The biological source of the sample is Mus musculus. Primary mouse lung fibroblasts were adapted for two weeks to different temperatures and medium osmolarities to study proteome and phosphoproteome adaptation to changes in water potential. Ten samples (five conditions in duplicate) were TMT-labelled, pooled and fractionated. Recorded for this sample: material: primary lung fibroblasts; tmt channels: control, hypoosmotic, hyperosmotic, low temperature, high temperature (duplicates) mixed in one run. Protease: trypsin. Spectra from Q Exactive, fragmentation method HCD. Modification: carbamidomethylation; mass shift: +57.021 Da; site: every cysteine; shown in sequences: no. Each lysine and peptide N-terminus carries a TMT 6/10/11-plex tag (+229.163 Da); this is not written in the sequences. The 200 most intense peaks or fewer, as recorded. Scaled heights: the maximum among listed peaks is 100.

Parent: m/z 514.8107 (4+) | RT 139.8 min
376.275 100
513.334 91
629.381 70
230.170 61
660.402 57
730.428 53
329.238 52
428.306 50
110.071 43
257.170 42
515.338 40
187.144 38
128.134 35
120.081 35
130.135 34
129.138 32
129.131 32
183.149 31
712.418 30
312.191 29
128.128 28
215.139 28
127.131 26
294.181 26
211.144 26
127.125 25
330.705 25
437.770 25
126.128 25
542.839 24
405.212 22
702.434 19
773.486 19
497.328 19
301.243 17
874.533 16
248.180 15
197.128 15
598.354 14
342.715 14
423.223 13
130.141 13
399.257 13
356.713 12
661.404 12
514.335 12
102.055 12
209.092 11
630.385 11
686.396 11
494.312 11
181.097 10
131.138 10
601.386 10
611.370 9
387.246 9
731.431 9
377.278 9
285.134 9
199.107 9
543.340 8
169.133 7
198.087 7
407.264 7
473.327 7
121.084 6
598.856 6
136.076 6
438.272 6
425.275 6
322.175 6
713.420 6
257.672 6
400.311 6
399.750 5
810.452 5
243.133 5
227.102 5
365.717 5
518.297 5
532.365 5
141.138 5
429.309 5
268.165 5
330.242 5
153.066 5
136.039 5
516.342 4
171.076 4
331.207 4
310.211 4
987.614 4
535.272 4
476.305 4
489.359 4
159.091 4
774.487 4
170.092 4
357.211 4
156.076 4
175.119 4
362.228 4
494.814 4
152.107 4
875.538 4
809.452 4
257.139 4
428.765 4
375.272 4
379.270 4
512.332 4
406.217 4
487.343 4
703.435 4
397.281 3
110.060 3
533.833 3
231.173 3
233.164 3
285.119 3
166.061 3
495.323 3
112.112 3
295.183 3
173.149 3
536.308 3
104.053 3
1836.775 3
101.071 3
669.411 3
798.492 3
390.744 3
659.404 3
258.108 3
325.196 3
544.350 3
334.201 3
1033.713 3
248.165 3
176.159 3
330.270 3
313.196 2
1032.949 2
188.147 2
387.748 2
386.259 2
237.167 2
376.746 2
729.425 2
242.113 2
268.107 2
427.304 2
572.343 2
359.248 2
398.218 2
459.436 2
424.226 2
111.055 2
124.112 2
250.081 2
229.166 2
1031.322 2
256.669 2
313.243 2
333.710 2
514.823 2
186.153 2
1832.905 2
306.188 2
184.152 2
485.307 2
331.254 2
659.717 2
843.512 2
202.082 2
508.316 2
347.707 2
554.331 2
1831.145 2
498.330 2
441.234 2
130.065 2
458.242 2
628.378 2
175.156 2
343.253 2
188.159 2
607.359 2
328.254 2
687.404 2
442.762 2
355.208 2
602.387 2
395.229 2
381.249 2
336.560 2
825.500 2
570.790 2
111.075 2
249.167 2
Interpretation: VVSNTIEPLTLFHK [high]
Theoretical neutral mass: 2055.2134 Da
Explained intensity: 73%
Backbone bonds with an ion: 12 of 13
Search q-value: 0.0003
Residues whose order the peaks leave open: S3-N4
Ions assigned:
376.275 y1
257.170 y2^2
660.402 y3
330.705 y3^2
773.486 y4
387.246 y4^2
874.533 y5
437.770 y5^2
987.614 y6
494.312 y6^2
542.839 y7^2
362.228 y7^3
607.359 y8^2
329.238 b1
428.306 b2
629.381 b4
730.428 b5
843.512 b6
359.248 y1-NH3
495.323 y2-H2O
428.765 y5-H2O^2
485.307 y6-H2O^2
533.833 y7-H2O^2
598.354 y8-H2O^2
497.328 b3-H2O
611.370 b4-H2O
712.418 b5-H2O
825.500 b6-H2O
301.243 a1
400.311 a2
487.343 a3
601.386 a4
702.434 a5
183.149 int PL-CO
187.144 int TI-CO
197.128 int TI-H2O
199.107 int EP-CO
202.082 int SN
209.092 int EP-H2O
211.144 int PL
215.139 int TI
227.102 int EP
243.133 int IE
257.139 int FH-CO
285.134 int FH
294.181 int PLT-H2O
312.191 int PLT
398.218 int LFH
425.275 int PLTL
441.234 int TIEP
572.343 int PLTLF
102.055 immonium E
110.071 immonium H
120.081 immonium F
230.170 whole tag
126.128 tag reporter
127.125 tag reporter
127.131 tag reporter
128.128 tag reporter
128.134 tag reporter
129.131 tag reporter
129.138 tag reporter
130.135 tag reporter
130.141 tag reporter
131.138 tag reporter
111.075 immonium H M+1
121.084 immonium F M+1
184.152 int PL-CO M+1
188.147 int TI-CO M+1
231.173 whole tag M+1
257.672 y2^2 M+1
295.183 int PLT-H2O M+1
313.196 int PLT M+1
330.242 b1 M+1
331.207 y3^2 M+1
377.278 y1 M+1
387.748 y4^2 M+1
429.309 b2 M+1
438.272 y5^2 M+1
494.814 y6^2 M+1
498.330 b3-H2O M+1
543.340 y7^2 M+1
598.856 y8-H2O^2 M+1
602.387 a4 M+1
630.385 b4 M+1
661.404 y3 M+1
703.435 a5 M+1
713.420 b5-H2O M+1
731.431 b5 M+1
774.487 y4 M+1
875.538 y5 M+1